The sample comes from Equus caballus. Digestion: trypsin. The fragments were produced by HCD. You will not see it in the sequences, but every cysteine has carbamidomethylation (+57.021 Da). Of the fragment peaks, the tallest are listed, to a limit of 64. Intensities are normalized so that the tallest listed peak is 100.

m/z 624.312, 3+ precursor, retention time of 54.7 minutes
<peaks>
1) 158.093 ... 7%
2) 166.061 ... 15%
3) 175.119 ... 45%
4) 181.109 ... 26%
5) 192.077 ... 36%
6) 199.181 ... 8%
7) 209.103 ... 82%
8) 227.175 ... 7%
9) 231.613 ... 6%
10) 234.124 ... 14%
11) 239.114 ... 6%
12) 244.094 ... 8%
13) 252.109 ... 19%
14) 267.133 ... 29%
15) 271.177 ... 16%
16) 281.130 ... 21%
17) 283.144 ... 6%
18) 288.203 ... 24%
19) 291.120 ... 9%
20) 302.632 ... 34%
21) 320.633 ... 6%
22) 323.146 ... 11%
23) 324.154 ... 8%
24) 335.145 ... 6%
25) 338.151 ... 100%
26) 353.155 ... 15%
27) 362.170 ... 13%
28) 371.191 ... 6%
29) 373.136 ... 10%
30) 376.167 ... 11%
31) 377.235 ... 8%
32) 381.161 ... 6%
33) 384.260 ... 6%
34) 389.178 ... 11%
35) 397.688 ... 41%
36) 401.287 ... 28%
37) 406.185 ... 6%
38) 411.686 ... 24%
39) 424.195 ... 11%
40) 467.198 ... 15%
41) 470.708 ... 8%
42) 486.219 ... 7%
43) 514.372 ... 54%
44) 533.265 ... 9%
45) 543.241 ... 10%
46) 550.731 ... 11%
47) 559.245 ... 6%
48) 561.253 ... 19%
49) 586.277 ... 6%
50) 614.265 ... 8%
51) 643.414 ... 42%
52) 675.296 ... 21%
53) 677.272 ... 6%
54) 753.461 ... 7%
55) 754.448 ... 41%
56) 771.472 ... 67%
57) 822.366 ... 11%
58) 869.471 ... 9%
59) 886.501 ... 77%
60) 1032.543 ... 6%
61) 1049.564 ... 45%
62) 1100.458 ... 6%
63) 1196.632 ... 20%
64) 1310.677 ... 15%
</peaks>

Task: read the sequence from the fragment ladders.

A precursor at m/z 624.312 with charge 3+ means a neutral mass of 1869.914 Da.

y series, read from the C-terminus, starting from water plus a proton (19.018):
y1 175.119: +156.101 = R
y2 288.203: +113.084 = L/I
y3 401.287: +113.084 = L/I
y4 514.372: +113.085 = L/I
y5 643.414: +129.042 = E
y6 771.472: +128.058 = Q
y7 886.501: +115.029 = D
y8 1049.564: +163.063 = Y
y9 1196.632: +147.068 = F
y10 1310.677: +114.045 = N
From the last y ion to the whole peptide (MH+): 560.24 = a gap (residues unknown)

Take a proton (1.007) as the start and read the b series from the N-terminus:
b2 209.103: +208.096 = maybe A + H; order not shown
b3 323.146: +114.043 = N
b4 424.195: +101.049 = T
b5 561.253: +137.058 = H
b6 675.296: +114.043 = N
b7 822.366: +147.070 = F
b9 1100.458: +278.092 = maybe D + Y, or F + M, or M + M(+15.99); order not shown

Result: [gap 208.096]NTHNFYDQELLLR, incomplete where a mass is shown. Leu and Ile weigh the same, so both are written L.

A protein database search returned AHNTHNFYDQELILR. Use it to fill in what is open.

Gap 208.096 -> AH (208.096)
Peptide mass: 1869.912 Da (calculated).

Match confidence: 99%
Ions assigned:
158.09 → y1-NH3
175.12 → y1
181.11 → a2
199.18 → internal-LI-CO
209.10 → b2
227.18 → internal-LI
239.11 → internal-TH
244.09 → internal-DQ
252.11 → internal-HN
271.18 → y2-NH3
281.13 → b5 2+
288.20 → y2
323.15 → b3
335.15 → internal-HNT-H2O
338.15 → b6 2+
353.16 → internal-HNT
371.19 → internal-QEL
373.14 → internal-DQE
377.24 → y6-H2O 2+
384.26 → y3-NH3
401.29 → y3
406.19 → b4-H2O
411.69 → b7 2+
424.20 → b4
467.20 → internal-NTHN
486.22 → internal-DQEL
514.37 → y4
543.24 → b5-H2O
550.73 → b9 2+
561.25 → b5
643.41 → y5
675.30 → b6
753.46 → y6-H2O
754.45 → y6-NH3
771.47 → y6
822.37 → b7
869.47 → y7-NH3
886.50 → y7
1032.54 → y8-NH3
1049.56 → y8
1100.46 → b9
1196.63 → y9
1310.68 → y10